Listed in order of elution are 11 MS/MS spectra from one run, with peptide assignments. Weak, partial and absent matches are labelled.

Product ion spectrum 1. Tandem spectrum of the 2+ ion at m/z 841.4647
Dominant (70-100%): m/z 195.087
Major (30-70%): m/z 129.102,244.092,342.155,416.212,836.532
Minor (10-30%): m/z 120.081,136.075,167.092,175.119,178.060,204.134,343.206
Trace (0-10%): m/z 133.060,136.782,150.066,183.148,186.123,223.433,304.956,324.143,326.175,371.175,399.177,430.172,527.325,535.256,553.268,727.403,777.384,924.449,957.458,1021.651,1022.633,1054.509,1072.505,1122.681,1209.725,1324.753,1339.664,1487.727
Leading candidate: DQLDSTGKPLVALPAR via the M+1 peak (confidence 0.99)
Molecular formula: C73H125N21O24
Calculated mass: 1679.9206 Da
Fragment matches: {"836.532": "y8+", "244.092": "b2+", "175.119": "y1+", "343.206": "y3+", "1021.651": "y10+", "1324.753": "y13+", "527.325": "y5+", "1209.725": "y12+", "924.449": "b9-H2O+"}

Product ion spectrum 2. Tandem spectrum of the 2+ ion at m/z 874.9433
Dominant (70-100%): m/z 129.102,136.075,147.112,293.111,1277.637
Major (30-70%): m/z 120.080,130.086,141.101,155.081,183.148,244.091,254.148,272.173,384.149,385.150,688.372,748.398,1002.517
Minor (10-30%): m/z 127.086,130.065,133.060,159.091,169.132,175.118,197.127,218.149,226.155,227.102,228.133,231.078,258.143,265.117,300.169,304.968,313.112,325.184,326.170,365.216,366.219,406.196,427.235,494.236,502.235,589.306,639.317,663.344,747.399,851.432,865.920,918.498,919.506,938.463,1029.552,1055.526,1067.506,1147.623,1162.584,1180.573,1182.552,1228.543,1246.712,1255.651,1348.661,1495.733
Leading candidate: GPVFAPPYEPLPESVK + a sodium ion in place of a proton (+21.982 Da) (site open) (confidence 0.40); other (confidence 0.60)
Fragment matches: {"1277.637": "y11+", "136.075": "imm Y", "129.102": "y1-H2O+", "147.112": "y1+", "155.081": "b2+", "120.080": "imm F", "130.086": "y1-NH3+", "254.148": "b3+", "127.086": "a2+", "1348.661": "y12+", "639.317": "y11++", "1162.584": "y10-H2O+", "226.155": "a3+", "1055.526": "b10+", "865.920": "p-H2O++", "1495.733": "y13+", "1180.573": "y10+"}

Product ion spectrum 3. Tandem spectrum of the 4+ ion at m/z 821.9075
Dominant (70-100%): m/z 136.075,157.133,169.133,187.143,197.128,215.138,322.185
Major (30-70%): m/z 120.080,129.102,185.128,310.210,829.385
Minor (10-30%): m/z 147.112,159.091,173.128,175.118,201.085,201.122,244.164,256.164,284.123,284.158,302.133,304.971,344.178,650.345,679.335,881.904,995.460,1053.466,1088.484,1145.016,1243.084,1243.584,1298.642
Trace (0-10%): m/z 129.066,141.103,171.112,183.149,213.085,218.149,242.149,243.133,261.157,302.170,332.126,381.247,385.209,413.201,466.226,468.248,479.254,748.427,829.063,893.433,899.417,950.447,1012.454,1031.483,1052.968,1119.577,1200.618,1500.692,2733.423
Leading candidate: AIAETLSIPVIAN[Deamidated]GGSHDHIQQHVDIEDFR via the M+1 peak (confidence 0.90)
Molecular formula: C143H223N41O48
Calculated mass: 3282.6269 Da
Fragment matches: {"322.185": "y2+", "157.133": "a2+", "185.128": "b2+", "120.080": "imm F", "310.210": "internal-IPV", "175.118": "y1+", "1088.484": "y19++", "302.133": "internal-AET", "995.460": "y17++", "1243.584": "y22++ M+1", "284.123": "internal-AET-H2O", "1053.466": "y18++ M+1", "1145.016": "y20++", "256.164": "b3+", "344.178": "internal-ETL", "284.158": "internal-TLS-H2O", "679.335": "y5+", "1243.084": "y22++", "381.247": "internal-PVIA", "1052.968": "y18++", "302.170": "internal-TLS", "829.063": "y22+++", "893.433": "y7+", "468.248": "b5-H2O+", "385.209": "b4+"}

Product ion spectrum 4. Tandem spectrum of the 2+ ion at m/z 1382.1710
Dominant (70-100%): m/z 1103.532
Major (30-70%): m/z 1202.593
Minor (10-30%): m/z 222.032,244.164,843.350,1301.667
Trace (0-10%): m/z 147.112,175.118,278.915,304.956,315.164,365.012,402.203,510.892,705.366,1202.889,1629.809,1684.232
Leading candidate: NSLSSTSDNQVTNLVVPSVDENAFPK via the M+1 peak (confidence 0.90)
Molecular formula: C117H188N32O45
Calculated mass: 2761.3406 Da
Fragment matches: {"1103.532": "y10+", "1202.593": "y11+", "1301.667": "y12+", "244.164": "y2+", "147.112": "y1+", "402.203": "b4+", "315.164": "b3+"}

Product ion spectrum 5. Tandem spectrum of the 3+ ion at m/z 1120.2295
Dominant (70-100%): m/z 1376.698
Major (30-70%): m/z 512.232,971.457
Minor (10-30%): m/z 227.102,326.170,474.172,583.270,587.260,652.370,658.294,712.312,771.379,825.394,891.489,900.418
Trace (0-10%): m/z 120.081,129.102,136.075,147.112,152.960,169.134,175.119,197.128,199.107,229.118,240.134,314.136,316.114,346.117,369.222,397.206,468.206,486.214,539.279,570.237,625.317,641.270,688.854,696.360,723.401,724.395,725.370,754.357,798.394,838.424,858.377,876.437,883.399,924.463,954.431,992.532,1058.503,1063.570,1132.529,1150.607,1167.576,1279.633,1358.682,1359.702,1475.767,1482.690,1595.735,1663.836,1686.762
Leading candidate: C[Carbamidomethyl]GQQLAIEAPVEADLVSTVPESATPAALGYATK via the M+1 peak (confidence 0.99)
Molecular formula: C146H237N37O51S
Calculated mass: 3356.6810 Da
Fragment matches: {"1376.698": "y14+", "971.457": "b9+", "512.232": "internal-PVEAD", "891.489": "y9+", "658.294": "b6+", "771.379": "b7+", "326.170": "internal-PVE", "900.418": "b8+", "587.260": "b5+", "652.370": "y6+", "583.270": "internal-PESATP", "227.102": "internal-PE", "474.172": "b4+", "1150.607": "y12+", "1482.690": "b14+", "197.128": "internal-PV", "397.206": "internal-EAPV", "346.117": "b3+", "992.532": "y10+", "539.279": "y5+", "625.317": "internal-PVEADL", "1663.836": "y17+", "723.401": "y7+", "641.270": "b6-NH3+", "1279.633": "y13+", "486.214": "internal-PESAT", "314.136": "internal-PES", "688.854": "y14++", "169.134": "internal-PV-CO", "129.102": "y1-H2O+", "1358.682": "y14-H2O+", "240.134": "internal-PAA", "1475.767": "y15+", "954.431": "b9-NH3+", "754.357": "b7-NH3+", "1063.570": "y11+", "229.118": "internal-VE", "147.112": "y1+", "136.075": "imm Y", "570.237": "b5-NH3+", "316.114": "internal-EAD", "883.399": "b8-NH3+", "199.107": "internal-TP", "1167.576": "b11+"}

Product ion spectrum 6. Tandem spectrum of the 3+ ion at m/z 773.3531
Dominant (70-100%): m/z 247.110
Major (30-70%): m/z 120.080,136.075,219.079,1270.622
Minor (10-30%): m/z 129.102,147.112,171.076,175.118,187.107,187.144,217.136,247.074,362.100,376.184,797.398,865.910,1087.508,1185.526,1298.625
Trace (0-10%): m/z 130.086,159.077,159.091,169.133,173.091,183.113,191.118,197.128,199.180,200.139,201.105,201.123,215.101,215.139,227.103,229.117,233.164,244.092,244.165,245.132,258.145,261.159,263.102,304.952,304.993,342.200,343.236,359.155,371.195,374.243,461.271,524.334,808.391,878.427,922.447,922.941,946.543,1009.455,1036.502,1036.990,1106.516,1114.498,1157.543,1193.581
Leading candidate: DMDLIDVNEAFAPQFLSVQK with a calcium ion in place of two protons (+37.947 Da); the site is not settled (confidence 0.40); other (confidence 0.60)
Fragment matches: {"120.080": "imm F", "219.079": "a2+", "362.100": "b3+", "247.074": "b2+", "129.102": "y1-H2O+", "865.910": "y15++", "147.112": "y1+", "130.086": "y1-NH3+", "922.941": "y16++ M+1", "1036.502": "y18++", "808.391": "y14++", "258.145": "y2-NH3+", "461.271": "y4+", "922.447": "y16++", "374.243": "y3+", "342.200": "internal-DLI"}

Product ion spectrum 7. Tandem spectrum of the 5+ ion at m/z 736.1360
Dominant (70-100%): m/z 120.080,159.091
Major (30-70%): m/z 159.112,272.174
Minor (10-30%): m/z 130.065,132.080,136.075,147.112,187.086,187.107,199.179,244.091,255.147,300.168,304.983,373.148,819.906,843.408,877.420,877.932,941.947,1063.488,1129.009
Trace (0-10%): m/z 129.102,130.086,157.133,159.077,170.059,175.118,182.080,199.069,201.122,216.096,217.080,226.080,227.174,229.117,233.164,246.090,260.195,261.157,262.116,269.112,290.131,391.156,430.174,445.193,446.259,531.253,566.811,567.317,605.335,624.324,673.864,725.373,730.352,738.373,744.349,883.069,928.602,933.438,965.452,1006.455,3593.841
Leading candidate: WILDTDVFNEWMNEEDYEVDENRKPVSFR via the M+1 peak (confidence 0.98)
Molecular formula: C164H235N41O54S
Calculated mass: 3674.6624 Da
Fragment matches: {"120.080": "imm F", "159.091": "imm W", "159.112": "internal-VS-CO", "272.174": "a2+", "136.075": "imm Y", "187.107": "internal-VS", "1063.488": "y17++", "300.168": "b2+", "877.420": "y14++", "819.906": "y13++", "941.947": "y15++", "843.408": "b7+", "244.091": "internal-NE", "199.179": "internal-IL-CO", "1129.009": "y18++", "373.148": "internal-FNE-H2O", "201.122": "internal-LD-CO", "175.118": "y1+", "673.864": "y11++", "624.324": "y10++", "226.080": "internal-NE-H2O", "744.349": "b6+", "567.317": "y9++ M+1", "738.373": "y12++", "262.116": "internal-FN", "605.335": "y5+", "566.811": "y9++", "217.080": "internal-DT", "933.438": "y15-NH3++", "229.117": "internal-LD", "227.174": "internal-IL", "246.090": "internal-MN", "1006.455": "y16++", "391.156": "internal-FNE", "216.096": "internal-NE-CO", "199.069": "internal-DT-H2O"}

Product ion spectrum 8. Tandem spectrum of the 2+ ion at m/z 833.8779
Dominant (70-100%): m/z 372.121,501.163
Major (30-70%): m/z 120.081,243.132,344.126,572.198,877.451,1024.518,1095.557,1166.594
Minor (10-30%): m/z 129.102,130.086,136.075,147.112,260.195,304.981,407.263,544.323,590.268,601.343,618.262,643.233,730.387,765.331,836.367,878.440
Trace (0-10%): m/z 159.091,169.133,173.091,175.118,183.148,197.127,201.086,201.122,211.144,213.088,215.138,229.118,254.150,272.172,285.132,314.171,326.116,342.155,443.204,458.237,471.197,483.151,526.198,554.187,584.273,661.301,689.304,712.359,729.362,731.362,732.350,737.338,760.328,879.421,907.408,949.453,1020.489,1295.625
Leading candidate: C[Pyro-carbamidomethyl]DLEAAFFEGHFLK (confidence 0.70); other (confidence 0.30)
Fragment matches: {"372.121": "b3+", "501.163": "b4+", "120.081": "imm F", "572.198": "b5+", "877.451": "y7+", "1024.518": "y8+", "1095.557": "y9+", "344.126": "a3+", "1166.594": "y10+", "243.132": "internal-LE", "601.343": "y5+", "730.387": "y6+", "147.112": "y1+", "643.233": "b6+", "544.323": "y4+", "129.102": "y1-H2O+", "130.086": "y1-NH3+", "407.263": "y3+", "260.195": "y2+", "229.118": "internal-DL", "471.197": "internal-FEGH", "342.155": "internal-GHF", "554.187": "b5-H2O+", "1295.625": "y11+", "201.122": "internal-DL-CO", "201.086": "internal-EA", "173.091": "internal-EA-CO", "314.171": "internal-LEA", "215.138": "internal-LE-CO", "285.132": "internal-HF", "483.151": "b4-H2O+"}

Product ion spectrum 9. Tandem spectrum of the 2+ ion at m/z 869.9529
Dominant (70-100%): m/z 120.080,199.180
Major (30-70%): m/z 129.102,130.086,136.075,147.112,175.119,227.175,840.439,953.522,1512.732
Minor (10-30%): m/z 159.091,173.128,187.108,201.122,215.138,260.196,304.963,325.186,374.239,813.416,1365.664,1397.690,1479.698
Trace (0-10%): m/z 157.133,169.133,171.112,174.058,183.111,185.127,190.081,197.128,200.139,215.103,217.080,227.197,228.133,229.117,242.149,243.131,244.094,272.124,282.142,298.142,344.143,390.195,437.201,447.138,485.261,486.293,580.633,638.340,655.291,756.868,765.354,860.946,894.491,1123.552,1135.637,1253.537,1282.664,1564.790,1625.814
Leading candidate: ILDDDTIITTLENLK, carrying a sodium ion in place of a proton (+21.982 Da) at an undetermined site (confidence 0.90)
Fragment matches: {"199.180": "a2+", "147.112": "y1+", "129.102": "y1-H2O+", "1512.732": "y13+", "227.175": "b2+", "130.086": "y1-NH3+", "840.439": "y7+", "953.522": "y8+", "813.416": "y14++", "1479.698": "b13+", "1365.664": "b12+", "260.196": "y2+", "201.122": "internal-LD-CO", "374.239": "y3+", "1397.690": "y12+", "215.138": "internal-TI", "756.868": "y13++", "229.117": "internal-LD", "1625.814": "y14+", "228.133": "internal-NL", "197.128": "internal-TI-H2O", "860.946": "p-H2O++", "344.143": "internal-LDD", "200.139": "internal-NL-CO", "655.291": "b6-H2O+", "638.340": "y5+", "217.080": "internal-DT", "1282.664": "y11+"}

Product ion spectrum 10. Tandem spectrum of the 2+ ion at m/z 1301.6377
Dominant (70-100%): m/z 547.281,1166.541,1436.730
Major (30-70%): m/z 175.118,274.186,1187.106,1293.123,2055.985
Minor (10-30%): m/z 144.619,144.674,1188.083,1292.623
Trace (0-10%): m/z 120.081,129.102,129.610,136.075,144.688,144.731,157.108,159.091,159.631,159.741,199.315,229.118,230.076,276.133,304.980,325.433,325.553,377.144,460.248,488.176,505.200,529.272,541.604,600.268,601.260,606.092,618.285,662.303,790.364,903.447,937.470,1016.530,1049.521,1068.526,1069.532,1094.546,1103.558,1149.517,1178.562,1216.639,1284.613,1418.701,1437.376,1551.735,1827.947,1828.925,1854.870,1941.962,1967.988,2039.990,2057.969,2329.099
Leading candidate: NDFQLIGIQDGYLSLLQDSGEVR with a sodium ion in place of a proton (+21.982 Da); the site is not settled (confidence 0.90)
Fragment matches: {"547.281": "y5+", "1166.541": "b10+", "1436.730": "y13+", "274.186": "y2+", "1187.106": "y21++", "175.118": "y1+", "1293.123": "p-NH3++", "2055.985": "b18+", "1292.623": "p-H2O++", "618.285": "b5+", "505.200": "b4+", "377.144": "b3+", "120.081": "imm F", "1854.870": "y17-NH3+", "230.076": "b2+", "662.303": "y6+", "903.447": "y8+", "460.248": "y4+", "1103.558": "y10+", "276.133": "internal-FQ", "2329.099": "b21+", "1149.517": "b10-NH3+", "136.075": "imm Y", "157.108": "y1-H2O+", "601.260": "b5-NH3+", "790.364": "y7+", "488.176": "b4-NH3+", "1216.639": "y11+", "229.118": "internal-EV", "600.268": "b5-H2O+", "1016.530": "y9+", "529.272": "y5-H2O+"}

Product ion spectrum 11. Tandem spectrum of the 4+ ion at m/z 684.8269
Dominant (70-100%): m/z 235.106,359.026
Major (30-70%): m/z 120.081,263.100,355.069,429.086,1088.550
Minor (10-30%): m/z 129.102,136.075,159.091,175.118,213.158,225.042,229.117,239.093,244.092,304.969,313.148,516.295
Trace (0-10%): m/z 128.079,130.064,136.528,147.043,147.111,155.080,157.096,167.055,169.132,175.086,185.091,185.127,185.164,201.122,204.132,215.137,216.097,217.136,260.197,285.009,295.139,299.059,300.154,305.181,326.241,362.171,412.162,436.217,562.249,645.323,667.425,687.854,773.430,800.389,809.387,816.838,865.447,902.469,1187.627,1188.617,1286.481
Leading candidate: DFVEAPSQMLENWVWEKEPLMR via the M+2 peak (confidence 0.80); DFVEAPSQMLEN[Deamidated]WVWEKEPLMR via the M+1 peak (confidence 0.05)
Fragment matches under the best match: {"235.106": "a2+", "263.100": "b2+", "120.081": "imm F", "1088.550": "y8+", "516.295": "y4+", "159.091": "imm W", "229.117": "internal-VE", "175.118": "y1+", "313.148": "internal-PSQ", "244.092": "internal-EN", "157.096": "internal-PS-CO", "773.430": "y6+", "201.122": "internal-VE-CO", "295.139": "internal-PSQ-H2O", "362.171": "b3+", "902.469": "y7+", "562.249": "b5+", "216.097": "internal-SQ", "1187.627": "y9+", "865.447": "y13++", "185.091": "internal-PS", "800.389": "y12-NH3++", "300.154": "internal-VEA"}

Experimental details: Source species: Mus musculus. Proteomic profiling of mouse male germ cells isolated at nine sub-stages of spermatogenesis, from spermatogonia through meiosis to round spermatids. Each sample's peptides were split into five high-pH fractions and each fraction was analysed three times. The sample: material: male germ cells; fraction: fraction 2. The proteins were cleaved with trypsin. Instrument used: Q Exactive HF. Fragmentation used: HCD.